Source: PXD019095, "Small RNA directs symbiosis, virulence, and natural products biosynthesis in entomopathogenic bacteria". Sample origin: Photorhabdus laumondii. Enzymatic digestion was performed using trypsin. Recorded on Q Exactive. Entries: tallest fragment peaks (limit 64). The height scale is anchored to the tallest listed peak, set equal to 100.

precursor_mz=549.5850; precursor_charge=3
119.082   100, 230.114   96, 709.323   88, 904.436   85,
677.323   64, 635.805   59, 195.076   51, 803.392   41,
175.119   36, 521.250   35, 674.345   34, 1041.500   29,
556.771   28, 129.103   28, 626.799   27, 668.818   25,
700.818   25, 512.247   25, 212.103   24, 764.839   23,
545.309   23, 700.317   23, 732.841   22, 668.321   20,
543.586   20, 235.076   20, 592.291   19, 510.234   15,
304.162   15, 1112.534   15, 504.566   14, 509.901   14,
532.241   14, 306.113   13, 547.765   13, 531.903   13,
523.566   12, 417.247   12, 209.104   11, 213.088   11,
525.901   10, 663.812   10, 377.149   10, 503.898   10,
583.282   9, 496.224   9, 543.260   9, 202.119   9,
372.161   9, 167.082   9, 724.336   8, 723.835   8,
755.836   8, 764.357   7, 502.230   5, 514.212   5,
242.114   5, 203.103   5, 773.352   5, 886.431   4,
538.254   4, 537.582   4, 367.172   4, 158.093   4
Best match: TQM[+15.9949]SAAHTEEQIER (firm)
Modified residues: oxidation on M3 | Monoisotopic mass: 1645.7366 Da | Precursor mass error: -2.1 ppm | Matched intensity: 69% | Backbone bonds with an ion: 13 of 13 | Source protein: 2-amino-3-ketobutyrate coenzyme A ligase (kbl, A0A6L9JRC1) | Taxon: Photorhabdus laumondii | Precursor neutral mass: 1645.733 Da
Peak assignments:
ion	m/z
y1-NH3	158.093
y1	175.119
a2	202.119
int(AH)	209.104
b2-H2O	212.103
b2-NH3	213.088
b2	230.114
int(M[+15.9949]S)	235.076
y2	304.162
int(M[+15.9949]SA)	306.113
int(SAAH)	367.172
b7 2+	372.161
b3	377.149
y3	417.247
y8-H2O 2+	512.247
y8 2+	521.250
precursor-H2O 3+	543.586
y4	545.309
y9-H2O 2+	547.765
y9 2+	556.771
y10-H2O 2+	583.282
y10 2+	592.291
y11-H2O 2+	626.799
y11 2+	635.805
y5	674.345
y12-CH4SO 2+	677.323
y12-H2O 2+	700.317
y12-H2O 2+ isotope	700.818
y12 2+	709.323
y13-NH3 2+	764.839
y13 2+	773.352
y6	803.392
y7-H2O	886.431
y7	904.436
y8	1041.500
y9	1112.534